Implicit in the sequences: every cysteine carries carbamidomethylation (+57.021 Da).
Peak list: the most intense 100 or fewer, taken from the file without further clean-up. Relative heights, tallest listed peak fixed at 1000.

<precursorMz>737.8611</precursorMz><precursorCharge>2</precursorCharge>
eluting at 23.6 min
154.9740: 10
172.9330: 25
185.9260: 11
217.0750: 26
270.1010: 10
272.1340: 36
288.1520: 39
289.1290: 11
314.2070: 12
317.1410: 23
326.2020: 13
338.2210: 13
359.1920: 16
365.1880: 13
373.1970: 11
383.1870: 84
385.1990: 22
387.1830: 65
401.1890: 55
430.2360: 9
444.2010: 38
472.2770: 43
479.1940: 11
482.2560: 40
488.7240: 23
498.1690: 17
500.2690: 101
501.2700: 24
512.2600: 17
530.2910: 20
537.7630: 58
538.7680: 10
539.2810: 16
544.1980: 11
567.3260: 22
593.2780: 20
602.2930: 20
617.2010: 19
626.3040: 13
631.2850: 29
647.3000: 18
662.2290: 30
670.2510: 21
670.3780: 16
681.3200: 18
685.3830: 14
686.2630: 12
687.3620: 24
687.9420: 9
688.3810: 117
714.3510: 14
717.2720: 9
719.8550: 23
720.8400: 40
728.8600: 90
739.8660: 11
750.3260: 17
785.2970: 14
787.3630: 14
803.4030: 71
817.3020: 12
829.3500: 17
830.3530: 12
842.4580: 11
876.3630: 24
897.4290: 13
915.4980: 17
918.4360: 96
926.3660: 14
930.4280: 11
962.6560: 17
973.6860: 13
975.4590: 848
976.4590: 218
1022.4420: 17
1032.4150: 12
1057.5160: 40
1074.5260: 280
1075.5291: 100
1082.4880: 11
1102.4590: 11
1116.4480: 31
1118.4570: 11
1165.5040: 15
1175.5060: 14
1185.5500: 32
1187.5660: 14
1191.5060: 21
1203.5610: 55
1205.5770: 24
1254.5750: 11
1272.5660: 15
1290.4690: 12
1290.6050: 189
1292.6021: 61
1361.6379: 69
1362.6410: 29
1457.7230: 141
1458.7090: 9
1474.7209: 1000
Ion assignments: 688.3810 [y6], 803.4030 [y7 +D], 918.4360 [y8 +D], 975.4590 [y9 +G], 1074.5260 [y10 +V], 537.7630 [y10 2+], 1203.5610 [y11 +E], 602.2930 [y11 2+], 1290.6050 [y12 +S], 1361.6379 [y13 +A], 681.3200 [y13 2+], 500.2690 [b5], 1116.4480 [b11], 670.3780 [y6-H2O], 1057.5160 [y10-NH3], 1185.5500 [y11-H2O], 593.2780 [y11-H2O 2+], 1272.5660 [y12-H2O], 383.1870 [b4-H2O], 482.2560 [b5-H2O], 539.2810 [b6-H2O], 472.2770 [a5], 728.8600 [prec-H2O 2+], 1474.7209 [prec], 387.1830 [int ASEV], 501.2700 [b5 isotope], 976.4590 [y9 isotope], 1075.5291 [y10 isotope], 1362.6410 [y13 isotope]
Best match: IASEVGDDEAEVLK
P(correct): 0.99
Not ruled out: none
PTMs: none | Formula: C62H103N15O26 | Monoisotopic mass: 1473.7199 Da | Matched intensity: 73% | Source protein: phosphoserine transaminase (PDIGIT_LOCUS7064, A0A9W4XQR0) | Position in protein: 102-115 | Residues the ladder does not order: E9-E11, V12-K14

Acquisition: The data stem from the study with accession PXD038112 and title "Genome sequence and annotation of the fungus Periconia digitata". Sampled organism(s): Periconia digitata. Sample details: strain: Y3 (CNCM I-4278); material: mycelium. Digested with trypsin. Instrument for these spectra: timsTOF Pro.